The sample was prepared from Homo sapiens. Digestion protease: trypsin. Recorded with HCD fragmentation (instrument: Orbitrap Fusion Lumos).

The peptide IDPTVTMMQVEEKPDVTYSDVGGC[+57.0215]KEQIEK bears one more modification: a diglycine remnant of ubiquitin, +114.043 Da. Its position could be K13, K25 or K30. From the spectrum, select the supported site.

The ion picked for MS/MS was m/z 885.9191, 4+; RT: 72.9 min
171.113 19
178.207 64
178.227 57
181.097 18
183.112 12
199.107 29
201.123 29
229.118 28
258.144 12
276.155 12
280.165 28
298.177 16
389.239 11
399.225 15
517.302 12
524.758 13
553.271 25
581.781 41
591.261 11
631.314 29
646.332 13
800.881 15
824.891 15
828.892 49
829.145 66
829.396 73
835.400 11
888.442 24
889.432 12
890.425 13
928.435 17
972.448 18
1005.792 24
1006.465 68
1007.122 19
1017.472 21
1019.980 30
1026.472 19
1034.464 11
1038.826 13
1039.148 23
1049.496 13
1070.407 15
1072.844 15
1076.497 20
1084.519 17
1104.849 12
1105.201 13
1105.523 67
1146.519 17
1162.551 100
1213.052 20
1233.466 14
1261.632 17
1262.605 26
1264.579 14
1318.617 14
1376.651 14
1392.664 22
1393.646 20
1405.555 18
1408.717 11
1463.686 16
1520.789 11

The modification resides on K25; written in full, IDPTVTMMQVEEKPDVTYSDVGGC[+57.0215]K[+114.0429]EQIEK. The ions y2 at 276.155, y4 at 517.302 and y5 at 646.332 fit K25 and not K30. Putting the modification on K25 matches y9++ at 581.781, y8 at 1105.523 and y9 at 1162.551; putting it on K13 does not.

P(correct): 99%
Fragment ions: 1162.551 = y9 | 829.396 = y28++++ iso2 | 1105.523 = y8 | 829.145 = y28++++ iso1 | 828.892 = y28++++ | 581.781 = y9++ | 1019.980 = y17++ | 201.123 = a2 | 631.314 = y10++ | 199.107 = int(PT) | 229.118 = b2 | 1262.605 = y21++ | 553.271 = y8++ | 1005.792 = y25+++ | 1017.472 = b9 | 1213.052 = y20++ | 171.113 = int(PT-CO) | 181.097 = int(PT-H2O) | 928.435 = y23+++ | 1261.632 = y10 | 298.177 = a3 | 1463.686 = y12 | 399.225 = int(PTVT) | 1376.651 = y11 | 646.332 = y5 | 524.758 = y7++ | 1038.826 = y26+++ | 889.432 = b8 | 258.144 = y2-H2O | 1104.849 = y28+++ | 276.155 = y2 | 517.302 = y4 | 389.239 = y3